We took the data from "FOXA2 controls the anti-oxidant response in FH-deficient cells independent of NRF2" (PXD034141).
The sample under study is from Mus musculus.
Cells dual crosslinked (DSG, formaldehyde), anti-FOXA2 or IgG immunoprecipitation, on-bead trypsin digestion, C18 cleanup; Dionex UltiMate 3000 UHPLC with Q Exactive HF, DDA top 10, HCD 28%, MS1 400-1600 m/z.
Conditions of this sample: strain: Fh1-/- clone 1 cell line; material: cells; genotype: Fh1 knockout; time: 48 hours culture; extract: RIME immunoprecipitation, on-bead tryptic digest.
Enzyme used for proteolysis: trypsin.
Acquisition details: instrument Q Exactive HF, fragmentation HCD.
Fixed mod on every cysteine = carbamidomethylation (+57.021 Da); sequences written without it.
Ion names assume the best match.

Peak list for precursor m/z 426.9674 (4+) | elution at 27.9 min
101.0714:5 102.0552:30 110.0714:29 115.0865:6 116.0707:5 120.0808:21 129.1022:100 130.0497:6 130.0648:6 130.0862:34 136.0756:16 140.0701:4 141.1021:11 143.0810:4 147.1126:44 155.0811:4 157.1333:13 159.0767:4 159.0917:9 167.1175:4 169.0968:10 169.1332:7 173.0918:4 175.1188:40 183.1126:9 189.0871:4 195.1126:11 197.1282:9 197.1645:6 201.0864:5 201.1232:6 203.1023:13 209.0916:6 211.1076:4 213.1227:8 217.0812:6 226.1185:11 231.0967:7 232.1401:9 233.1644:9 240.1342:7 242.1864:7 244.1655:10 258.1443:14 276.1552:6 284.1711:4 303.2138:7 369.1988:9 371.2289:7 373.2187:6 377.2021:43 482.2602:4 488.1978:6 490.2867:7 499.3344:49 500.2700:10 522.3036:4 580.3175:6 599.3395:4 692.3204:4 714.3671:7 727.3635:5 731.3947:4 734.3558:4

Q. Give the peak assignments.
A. 102.0552 (Imm-E) | 129.1022 (y1-H2O) | 130.0862 (y1-NH3) | 147.1126 (y1) | 242.1864 (b2) | 258.1443 (y2-H2O) | 276.1552 (y2) | 371.2289 (b3) | 377.2021 (y3) | 482.2602 (b4-H2O) | 488.1978 (int DKED) | 490.2867 (y4) | 500.2700 (b4) | 599.3395 (b5) | 714.3671 (b6) | 734.3558 (y6)

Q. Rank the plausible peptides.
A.
  KIEEVDKEDEITEK (0.99)

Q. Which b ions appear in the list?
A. b2, b3, b4, b5 and b6.

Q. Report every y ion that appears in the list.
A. y1, y2, y3, y4 and y6.